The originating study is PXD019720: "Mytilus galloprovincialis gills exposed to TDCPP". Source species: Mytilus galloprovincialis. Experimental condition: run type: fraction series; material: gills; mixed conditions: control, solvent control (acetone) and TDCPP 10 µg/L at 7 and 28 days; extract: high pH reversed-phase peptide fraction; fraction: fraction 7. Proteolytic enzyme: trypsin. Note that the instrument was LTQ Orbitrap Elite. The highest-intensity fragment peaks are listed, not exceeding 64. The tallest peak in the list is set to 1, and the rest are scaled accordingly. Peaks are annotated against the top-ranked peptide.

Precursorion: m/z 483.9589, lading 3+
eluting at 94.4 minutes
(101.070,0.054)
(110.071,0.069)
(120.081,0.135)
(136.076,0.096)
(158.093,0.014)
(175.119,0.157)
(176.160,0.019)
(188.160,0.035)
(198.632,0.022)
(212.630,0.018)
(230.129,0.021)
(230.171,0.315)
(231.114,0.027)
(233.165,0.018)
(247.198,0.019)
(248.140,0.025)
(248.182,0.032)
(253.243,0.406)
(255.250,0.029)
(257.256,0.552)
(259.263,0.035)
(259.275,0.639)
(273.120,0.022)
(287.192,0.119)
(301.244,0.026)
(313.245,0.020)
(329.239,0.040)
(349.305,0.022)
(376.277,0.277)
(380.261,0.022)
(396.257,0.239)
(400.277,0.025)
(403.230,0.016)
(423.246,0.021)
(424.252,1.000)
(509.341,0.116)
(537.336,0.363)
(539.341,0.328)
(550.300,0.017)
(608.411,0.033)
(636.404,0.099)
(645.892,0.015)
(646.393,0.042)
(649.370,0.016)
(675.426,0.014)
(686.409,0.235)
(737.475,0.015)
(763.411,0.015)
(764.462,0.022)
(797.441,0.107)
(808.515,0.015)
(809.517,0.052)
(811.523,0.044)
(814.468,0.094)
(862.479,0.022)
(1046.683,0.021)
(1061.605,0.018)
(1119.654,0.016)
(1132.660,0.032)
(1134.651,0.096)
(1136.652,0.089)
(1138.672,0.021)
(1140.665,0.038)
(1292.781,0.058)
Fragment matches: 101.07 [Q immonium], 110.07 [H immonium], 120.08 [F immonium], 136.08 [Y immonium], 212.63 [b2(2+)], 230.17 [intact tag], 287.19 [b1], 376.28 [y1], 396.26 [a2], 424.25 [b2], 509.34 [a3], 537.34 [b3], 539.34 [y2], 608.41 [a4], 636.40 [b4], 686.41 [y3], 764.46 [b5], 797.44 [y4-17], 814.47 [y4]
Potential peptides: {"(+229.16)-GHLVQFYK(+229.16)": "confident"}
Mods: a TMT 6/10/11-plex tag on the N-terminus and a TMT 6/10/11-plex tag on K8; Formula: C64[13C]8H110N14[15N]2O15; Theoretical neutral mass: 1448.8546 Da; Bonds covered: 7 of 7; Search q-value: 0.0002; Protein: Uncharacterized protein (MGAL_10B016439, A0A8B6GYH3); Position in protein: 71-78; Order taken from the database: none